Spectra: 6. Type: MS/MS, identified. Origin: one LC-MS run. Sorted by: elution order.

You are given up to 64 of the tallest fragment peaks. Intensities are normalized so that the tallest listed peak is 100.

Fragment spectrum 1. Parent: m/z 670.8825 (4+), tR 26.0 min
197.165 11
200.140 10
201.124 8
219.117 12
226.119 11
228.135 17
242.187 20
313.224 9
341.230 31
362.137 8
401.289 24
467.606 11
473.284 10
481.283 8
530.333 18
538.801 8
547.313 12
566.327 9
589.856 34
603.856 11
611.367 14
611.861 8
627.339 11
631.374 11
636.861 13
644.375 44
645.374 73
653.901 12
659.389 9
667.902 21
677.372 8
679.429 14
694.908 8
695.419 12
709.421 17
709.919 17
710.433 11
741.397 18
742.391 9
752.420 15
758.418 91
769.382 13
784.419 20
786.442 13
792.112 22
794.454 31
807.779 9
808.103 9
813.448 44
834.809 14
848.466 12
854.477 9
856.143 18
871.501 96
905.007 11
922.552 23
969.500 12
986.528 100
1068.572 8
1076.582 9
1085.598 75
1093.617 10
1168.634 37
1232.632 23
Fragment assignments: 200.14: int(KA), 226.12: int(PQ), 228.14: int(NI), 242.19: b2, 313.22: b3, 341.23: int(ALR), 362.14: int(M[Oxidation]VD), 401.29: y3, 530.33: y4, 644.38: y5, 645.37: y5 M+1, 659.39: b12-NH3(2+), 667.90: b12(2+), 741.40: y6-NH3, 758.42: y6, 813.45: y21(3+), 854.48: y7-NH3, 856.14: y22(3+), 871.50: y7, 905.01: b16(2+), 969.50: y8-NH3, 986.53: y8, 1068.57: y9-NH3, 1085.60: y9, 1168.63: y10-CH4SO, 1232.63: y10
Rank 1: IKALRPQIDKGNIM[Oxidation]VDLNNERLL as its M+1 isotope
ID confidence: confident, 98%
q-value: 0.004; Residues whose order the peaks leave open: L4-N12, R21-L23

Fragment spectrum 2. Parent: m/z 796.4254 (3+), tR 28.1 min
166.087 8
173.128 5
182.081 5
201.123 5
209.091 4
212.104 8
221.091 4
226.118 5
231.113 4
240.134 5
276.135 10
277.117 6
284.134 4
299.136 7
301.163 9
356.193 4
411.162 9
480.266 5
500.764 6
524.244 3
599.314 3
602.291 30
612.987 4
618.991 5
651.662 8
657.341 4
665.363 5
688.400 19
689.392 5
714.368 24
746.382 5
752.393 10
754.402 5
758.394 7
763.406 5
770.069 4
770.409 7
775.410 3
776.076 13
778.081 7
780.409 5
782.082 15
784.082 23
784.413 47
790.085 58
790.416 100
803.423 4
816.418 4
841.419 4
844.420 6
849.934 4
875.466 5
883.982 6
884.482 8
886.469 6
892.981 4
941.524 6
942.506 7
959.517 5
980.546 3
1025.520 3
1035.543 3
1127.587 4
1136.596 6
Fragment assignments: 284.13: b3-NH3, 301.16: b3, 480.27: y8(2+), 500.76: b9(2+), 602.29: b6, 688.40: y6, 714.37: b13(2+), 763.41: y13-NH3(2+), 790.09: precursor-H2O(3+), 790.42: precursor-NH3(3+), 803.42: y7, 816.42: a8, 841.42: b15-NH3(2+), 844.42: b8, 849.93: b15(2+), 883.98: y15-H2O(2+), 884.48: y15-NH3(2+), 892.98: y15(2+), 941.52: y8-H2O, 942.51: y8-NH3, 959.52: y8, 1127.59: y10-H2O
Rank 1: SGRVSDLERQLADRDRDLTAL as its M+1 isotope
ID confidence: fairly confident, 90%
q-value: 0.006; Residues whose order the peaks leave open: S1-R3, V4-D6, L7-E8, Q10-D13, R16-L21

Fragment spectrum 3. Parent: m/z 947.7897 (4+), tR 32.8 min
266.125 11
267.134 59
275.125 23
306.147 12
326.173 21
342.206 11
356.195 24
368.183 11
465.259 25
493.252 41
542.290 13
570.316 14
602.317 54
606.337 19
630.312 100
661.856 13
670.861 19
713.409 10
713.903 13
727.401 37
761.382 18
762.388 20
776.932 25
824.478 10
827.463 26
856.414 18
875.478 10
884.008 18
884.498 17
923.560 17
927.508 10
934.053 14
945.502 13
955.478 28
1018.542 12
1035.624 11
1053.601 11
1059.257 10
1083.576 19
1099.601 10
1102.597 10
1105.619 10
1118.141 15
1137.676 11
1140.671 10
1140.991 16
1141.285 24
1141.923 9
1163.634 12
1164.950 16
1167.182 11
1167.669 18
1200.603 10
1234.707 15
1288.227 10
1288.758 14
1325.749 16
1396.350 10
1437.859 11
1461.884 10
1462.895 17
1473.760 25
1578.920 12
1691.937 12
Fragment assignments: 266.13: int(QH), 267.13: y2, 275.13: int(HH), 326.17: int(PEV), 342.21: int(EIV), 356.20: b3, 368.18: y3, 465.26: a4, 493.25: b4, 542.29: b9(2+), 602.32: a5, 606.34: b10(2+), 630.31: b5, 661.86: b11-H2O(2+), 670.86: b11(2+), 727.40: b12(2+), 776.93: b13(2+), 827.46: b14(2+), 856.41: b7, 875.48: b15-NH3(2+), 884.01: b15(2+), 927.51: b16(2+), 955.48: b8, 1083.58: b9, 1105.62: b19(2+), 1167.18: y21(2+), 1234.71: y11, 1288.23: y23(2+), 1461.88: y13, 1462.90: y13 M+1, 1578.92: y28(2+), 1691.94: y15
Rank 1: VQQHHPEVKKEIVTISKIDDKVGGRLKEIITTF as its M+2 isotope
ID confidence: confident, 99%
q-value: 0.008; Residues whose order the peaks leave open: V1-Q3, P6-E7, K17-I18, K21-V22, G23-I30, T32-F33

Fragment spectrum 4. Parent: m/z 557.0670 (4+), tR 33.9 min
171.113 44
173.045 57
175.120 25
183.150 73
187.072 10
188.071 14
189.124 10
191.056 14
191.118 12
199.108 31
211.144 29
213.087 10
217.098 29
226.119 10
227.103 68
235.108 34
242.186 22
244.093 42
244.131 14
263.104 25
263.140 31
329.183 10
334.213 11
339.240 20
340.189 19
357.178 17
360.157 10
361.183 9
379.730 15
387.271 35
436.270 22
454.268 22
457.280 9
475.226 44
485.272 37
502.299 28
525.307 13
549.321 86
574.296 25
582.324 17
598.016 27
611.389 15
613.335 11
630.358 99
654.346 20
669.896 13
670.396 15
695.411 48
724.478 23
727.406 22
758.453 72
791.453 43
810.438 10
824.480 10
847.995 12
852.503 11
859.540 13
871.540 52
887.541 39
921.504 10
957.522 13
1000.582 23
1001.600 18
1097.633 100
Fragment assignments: 171.11: b2, 183.15: int(PL-CO), 187.07: int(DA), 199.11: int(PE-CO), 211.14: int(PL), 213.09: int(DP), 227.10: int(PE), 235.11: int(FD-CO), 242.19: int(LK), 244.09: int(QD), 244.13: int(KD), 263.10: int(FD), 339.24: int(PLK), 340.19: int(LPE), 357.18: int(DAGL), 360.16: int(FDP), 379.73: y6(2+), 387.27: y3, 436.27: y7(2+), 454.27: int(DPLK), 485.27: y13(3+), 502.30: y4, 525.31: int(PLKDA), 549.32: y9(2+), 582.32: int(PLKDAG), 598.02: y16(3+), 613.34: b17(3+), 630.36: y5, 669.90: y12(2+), 670.40: y12(2+) M+1, 727.41: y13(2+), 758.45: y6, 791.45: y14(2+), 848.00: y15(2+), 871.54: y7, 1000.58: y8, 1097.63: y9
Rank 1: GIFDPLKDAGLPELKQDRVL as its M+1 isotope
ID confidence: confident, 99%
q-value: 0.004; Residues whose order the peaks leave open: G1-I2, F3-D4, A9-L11, R18-L20

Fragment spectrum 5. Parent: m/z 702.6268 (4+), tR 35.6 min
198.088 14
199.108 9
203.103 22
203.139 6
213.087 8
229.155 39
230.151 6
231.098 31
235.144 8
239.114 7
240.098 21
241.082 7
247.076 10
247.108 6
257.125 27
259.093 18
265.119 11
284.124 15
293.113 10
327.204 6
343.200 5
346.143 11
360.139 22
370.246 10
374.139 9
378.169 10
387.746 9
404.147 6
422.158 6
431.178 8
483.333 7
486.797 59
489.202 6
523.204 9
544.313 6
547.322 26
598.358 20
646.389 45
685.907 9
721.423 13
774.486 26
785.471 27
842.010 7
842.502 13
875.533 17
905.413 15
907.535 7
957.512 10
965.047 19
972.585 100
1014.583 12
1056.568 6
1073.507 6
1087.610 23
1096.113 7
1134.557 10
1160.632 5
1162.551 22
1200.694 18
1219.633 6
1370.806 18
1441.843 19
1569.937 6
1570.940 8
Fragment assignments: 199.11: int(PT), 203.10: int(TE-CO), 203.14: y2, 213.09: int(DP), 230.15: int(TK), 231.10: int(TE), 239.11: b3-H2O, 240.10: b3-NH3, 241.08: int(EE-H2O), 247.08: int(DM), 257.13: b3, 259.09: int(EE), 265.12: int(EY-CO), 293.11: int(EY), 327.20: int(PTK), 346.14: int(VDM), 360.14: int(TEE), 370.25: int(IKAG), 378.17: int(YVD), 387.75: y7(2+), 404.15: int(EEY-H2O), 422.16: int(EEY), 431.18: int(ATEE), 486.80: y9(2+), 523.20: int(TEEY), 544.31: y10(2+), 547.32: y5, 646.39: y6, 685.91: y13(2+), 721.42: y14(2+), 774.49: y7, 785.47: y15(2+), 842.01: y16(2+), 875.53: y8, 907.54: y17(2+), 965.05: y18(2+), 972.59: y9, 1014.58: y19(2+), 1087.61: y10, 1096.11: y20(2+), 1160.63: y21(2+), 1200.69: y11, 1370.81: y13, 1441.84: y14, 1569.94: y15, 1570.94: y15 M+1
Rank 1: NAATEEYVDMIKAGIIDPTKVSRTAL as its M+1 isotope
ID confidence: confident, 99%
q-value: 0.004; Residues whose order the peaks leave open: N1-A3, T4-E5, G14-I15, S22-T24, A25-L26

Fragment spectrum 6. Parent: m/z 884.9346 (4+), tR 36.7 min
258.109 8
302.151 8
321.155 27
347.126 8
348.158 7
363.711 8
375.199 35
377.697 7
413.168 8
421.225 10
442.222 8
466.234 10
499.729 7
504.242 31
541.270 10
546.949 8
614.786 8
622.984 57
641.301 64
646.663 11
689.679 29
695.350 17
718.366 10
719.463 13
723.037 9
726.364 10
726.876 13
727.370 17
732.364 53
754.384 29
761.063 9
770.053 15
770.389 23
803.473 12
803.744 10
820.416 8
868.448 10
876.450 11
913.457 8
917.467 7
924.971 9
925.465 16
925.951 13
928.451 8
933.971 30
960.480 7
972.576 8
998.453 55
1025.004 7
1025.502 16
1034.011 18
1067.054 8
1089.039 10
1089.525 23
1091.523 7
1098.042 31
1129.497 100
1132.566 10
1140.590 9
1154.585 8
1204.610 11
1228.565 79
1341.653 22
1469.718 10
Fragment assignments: 258.11: int(EQ), 321.16: y5(2+), 363.71: b6(2+), 375.20: y3, 377.70: y6(2+), 421.23: b7(2+), 442.22: y7(2+), 499.73: y8(2+), 504.24: y4, 546.95: b14(3+), 614.79: y10(2+), 622.98: b16(3+), 641.30: y5, 646.66: b17(3+), 689.68: b18(3+), 718.37: b13-NH3(2+), 726.88: b13(2+), 732.36: b19(3+), 754.38: y6, 770.05: b20(3+), 770.39: b20(3+) M+1, 876.45: b15(2+), 924.97: b16-H2O(2+), 925.47: b16-NH3(2+), 933.97: b16(2+), 960.48: b17-H2O(2+), 998.45: y8, 1025.00: b18-H2O(2+), 1025.50: b18-NH3(2+), 1034.01: b18(2+), 1089.04: b19-H2O(2+), 1089.53: b19-NH3(2+), 1098.04: b19(2+), 1129.50: y9, 1154.59: b20(2+), 1228.57: y10, 1341.65: y11, 1469.72: y12
Rank 1: EARGRRDGQALQNWLDAEQIVMDEIHEARE as its M+1 isotope
ID confidence: confident, 99%
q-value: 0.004; Residues whose order the peaks leave open: E1-R6, G8-N13, A28-E30

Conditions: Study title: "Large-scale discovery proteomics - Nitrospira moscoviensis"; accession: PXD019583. The material is from Nitrospira moscoviensis. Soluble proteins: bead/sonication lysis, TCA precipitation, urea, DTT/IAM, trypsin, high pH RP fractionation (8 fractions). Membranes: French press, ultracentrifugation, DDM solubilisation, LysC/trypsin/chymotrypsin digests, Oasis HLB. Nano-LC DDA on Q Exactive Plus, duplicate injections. Sample details: strain: M-1; genome: NZ_CP011801.1; material: cells; medium: NOB mineral salts medium with nitrite; setting: membrane bioreactor, steady state; extract: membrane protein fraction (DDM solubilised). Enzyme used for proteolysis: chymotrypsin.